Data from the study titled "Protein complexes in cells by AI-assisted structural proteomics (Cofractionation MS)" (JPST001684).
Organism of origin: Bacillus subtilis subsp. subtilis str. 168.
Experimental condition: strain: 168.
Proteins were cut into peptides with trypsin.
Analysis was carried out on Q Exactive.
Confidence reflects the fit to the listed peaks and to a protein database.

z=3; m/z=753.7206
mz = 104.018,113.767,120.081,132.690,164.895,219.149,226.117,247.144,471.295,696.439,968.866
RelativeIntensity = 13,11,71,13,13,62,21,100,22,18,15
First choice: FVIPQNQDVEDFMPKPQVK (tentative)
Measured neutral mass: 2258.140 Da
Matched peaks: 120.08 (immonium F); 219.15 (a2); 226.12 (int. PQ); 247.14 (b2); 471.30 (y4); 696.44 (y6)